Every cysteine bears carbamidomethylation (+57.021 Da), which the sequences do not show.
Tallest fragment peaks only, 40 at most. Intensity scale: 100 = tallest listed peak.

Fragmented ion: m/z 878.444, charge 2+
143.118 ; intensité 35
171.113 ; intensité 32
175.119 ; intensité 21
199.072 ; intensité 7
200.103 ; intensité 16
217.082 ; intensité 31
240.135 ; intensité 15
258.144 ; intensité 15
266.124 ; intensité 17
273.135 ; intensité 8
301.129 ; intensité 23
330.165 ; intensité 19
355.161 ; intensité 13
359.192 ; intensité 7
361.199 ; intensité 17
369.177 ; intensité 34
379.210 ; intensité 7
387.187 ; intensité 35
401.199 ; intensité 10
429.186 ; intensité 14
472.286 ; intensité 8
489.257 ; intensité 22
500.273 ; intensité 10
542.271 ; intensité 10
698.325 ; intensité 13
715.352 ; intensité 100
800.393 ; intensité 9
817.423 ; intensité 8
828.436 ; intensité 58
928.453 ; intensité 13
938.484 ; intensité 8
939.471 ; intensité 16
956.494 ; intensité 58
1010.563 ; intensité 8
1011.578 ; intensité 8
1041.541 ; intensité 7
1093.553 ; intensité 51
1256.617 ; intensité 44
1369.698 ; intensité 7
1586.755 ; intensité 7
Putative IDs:
1) AVSEIYHQLPEQWR | 0.99
Modifications: none
Calculated mass: 1754.8740 Da
Explained intensity: 92%
Backbone bonds with an ion: 11 of 13
Source protein: NADP-dependent L-serine/L-allo-threonine dehydrogenase (ydfG, B4EVX9)
Residues: 60-73
Protein's organism: Proteus mirabilis
Stretches of unproven order: A1-V2, P10-E11
Annotated peaks: a2 143.118, b2 171.113, y1 175.119, int(SE-H2O) 199.072, int(SE) 217.082, b3-H2O 240.135, b3 258.144, int(HQ) 266.124, int(YH-CO) 273.135, int(YH) 301.129, int(SEI) 330.165, int(PEQ) 355.161, a4 359.192, y2 361.199, b4-H2O 369.177, int(HQL) 379.210, b4 387.187, int(YHQ) 429.186, y3 489.257, b5 500.273, int(IYHQ) 542.271, y5-NH3 698.325, y5 715.352, b7 800.393, y6 828.436, b8 928.453, y7-H2O 938.484, y7-NH3 939.471, y7 956.494, b9 1041.541, y8 1093.553, y9 1256.617, y10 1369.698

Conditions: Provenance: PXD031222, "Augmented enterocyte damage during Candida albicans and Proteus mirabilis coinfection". Organisms in this study: Candida albicans and Proteus mirabilis HI4320. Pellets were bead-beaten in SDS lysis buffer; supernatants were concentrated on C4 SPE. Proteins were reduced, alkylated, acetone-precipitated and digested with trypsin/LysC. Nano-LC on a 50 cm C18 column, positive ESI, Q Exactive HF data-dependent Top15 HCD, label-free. The sample: strain: HI4320; medium: KBM cell culture medium; treatment: none (unconditioned medium); time: 5 h. enzyme=trypsin. Spectra from Q Exactive HF.